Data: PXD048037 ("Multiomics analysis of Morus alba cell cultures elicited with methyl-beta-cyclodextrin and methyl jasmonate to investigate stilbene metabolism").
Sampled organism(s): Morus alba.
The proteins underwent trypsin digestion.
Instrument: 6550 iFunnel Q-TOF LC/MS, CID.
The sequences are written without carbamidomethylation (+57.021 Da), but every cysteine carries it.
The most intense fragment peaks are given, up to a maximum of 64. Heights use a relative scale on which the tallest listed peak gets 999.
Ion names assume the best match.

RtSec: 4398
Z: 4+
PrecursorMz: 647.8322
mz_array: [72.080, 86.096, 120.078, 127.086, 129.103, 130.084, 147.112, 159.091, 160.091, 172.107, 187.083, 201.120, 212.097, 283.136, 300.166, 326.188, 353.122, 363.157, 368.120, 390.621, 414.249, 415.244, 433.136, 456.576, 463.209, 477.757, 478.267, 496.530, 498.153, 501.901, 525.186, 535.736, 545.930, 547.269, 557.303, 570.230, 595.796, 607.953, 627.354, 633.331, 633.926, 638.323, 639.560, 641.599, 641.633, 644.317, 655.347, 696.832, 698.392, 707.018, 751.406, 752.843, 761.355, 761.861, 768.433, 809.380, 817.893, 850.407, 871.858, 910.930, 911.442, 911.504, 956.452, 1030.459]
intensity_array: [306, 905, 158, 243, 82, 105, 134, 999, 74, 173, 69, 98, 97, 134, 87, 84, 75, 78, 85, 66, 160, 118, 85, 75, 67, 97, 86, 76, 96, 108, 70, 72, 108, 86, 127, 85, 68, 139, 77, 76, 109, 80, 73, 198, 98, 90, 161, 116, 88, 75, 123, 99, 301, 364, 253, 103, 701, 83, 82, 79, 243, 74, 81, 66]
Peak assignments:
ion	m/z
y1	147.112
y5	557.303
y8	956.452
y9^2	547.269
y12^2	696.832
y13^2	761.355
y14^2	817.893
y15^2	910.930
y18^3	707.018
b2	300.166
b6	655.347
b7	768.433
b8^2	477.757
y1-18	129.103
y1-17	130.084
y13-17^2	752.843
y14-17^2	809.380
b2-17	283.136
b6-17	638.323
b7-17	751.406
a6	627.354
immonium V	72.080
immonium L/I	86.096
immonium F	120.078
immonium W	159.091
y13^2 iso1	761.861
Call: K[Carbamyl]QAVANLWIEVEAHHFDPNAQK
ID confidence: fair, 75%
Next best: [Carbamyl]-KQAVANLWIEVEAHHFDPNAQK (speculative, 10%)
From protein: glutathione transferase (L484_009075, W9QWQ9)
Position in protein: 93-114